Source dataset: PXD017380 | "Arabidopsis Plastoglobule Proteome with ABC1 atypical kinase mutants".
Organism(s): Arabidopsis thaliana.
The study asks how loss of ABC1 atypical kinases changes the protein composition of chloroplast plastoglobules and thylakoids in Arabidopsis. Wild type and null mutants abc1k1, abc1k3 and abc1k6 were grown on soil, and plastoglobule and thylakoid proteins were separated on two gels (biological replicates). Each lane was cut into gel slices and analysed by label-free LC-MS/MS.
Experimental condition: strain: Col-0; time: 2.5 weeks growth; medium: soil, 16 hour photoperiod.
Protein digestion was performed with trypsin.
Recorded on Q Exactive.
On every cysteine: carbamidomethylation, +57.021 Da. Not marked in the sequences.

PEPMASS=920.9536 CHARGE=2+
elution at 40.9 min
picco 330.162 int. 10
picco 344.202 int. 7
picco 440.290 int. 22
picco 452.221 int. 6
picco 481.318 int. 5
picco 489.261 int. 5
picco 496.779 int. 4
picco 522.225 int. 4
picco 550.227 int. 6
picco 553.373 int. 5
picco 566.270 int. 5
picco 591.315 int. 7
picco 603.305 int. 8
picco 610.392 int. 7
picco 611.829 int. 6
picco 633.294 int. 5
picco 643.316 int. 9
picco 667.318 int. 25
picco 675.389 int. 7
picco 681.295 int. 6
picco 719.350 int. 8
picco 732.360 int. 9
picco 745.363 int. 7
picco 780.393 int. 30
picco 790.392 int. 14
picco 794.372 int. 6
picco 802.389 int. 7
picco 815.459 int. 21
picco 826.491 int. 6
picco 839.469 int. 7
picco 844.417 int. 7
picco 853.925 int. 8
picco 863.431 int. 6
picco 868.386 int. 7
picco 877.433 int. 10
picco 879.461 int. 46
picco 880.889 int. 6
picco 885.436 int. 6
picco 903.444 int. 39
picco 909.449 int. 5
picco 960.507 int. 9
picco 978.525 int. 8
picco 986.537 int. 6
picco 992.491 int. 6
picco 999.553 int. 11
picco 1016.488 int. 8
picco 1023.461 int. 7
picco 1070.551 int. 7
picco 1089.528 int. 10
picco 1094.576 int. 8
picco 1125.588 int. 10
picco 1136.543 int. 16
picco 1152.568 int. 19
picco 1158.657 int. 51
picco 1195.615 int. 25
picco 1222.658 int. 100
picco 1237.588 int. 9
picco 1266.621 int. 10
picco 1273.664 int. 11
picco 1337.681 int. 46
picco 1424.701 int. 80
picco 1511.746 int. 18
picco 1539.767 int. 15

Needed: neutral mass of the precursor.
The neutral mass is 1839.893 Da, from (m/z − 1.00728) × 2.

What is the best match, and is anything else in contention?
DTLSSDPFVVITM[+15.9949]GSQK (99%)

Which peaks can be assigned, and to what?
330.162: b_3+
566.270: y_5+
603.305: y_11-NH3++
611.829: y_11++
667.318: y_6+
780.393: y_7+
815.459: y_8-CH4SO+
863.431: y_16++
879.461: y_8+
960.507: y_9-H2O+
978.525: y_9+
1125.588: y_10+
1158.657: y_11-CH4SO+
1222.658: y_11+
1337.681: y_12+
1424.701: y_13+
1511.746: y_14+

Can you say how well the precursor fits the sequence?
Referenced to the computed m/z of 920.9535, the error is +0.1 ppm.

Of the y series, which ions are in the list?
y5, y6, y7, y8, y9, y10, y11, y12, y13, y14 and y16.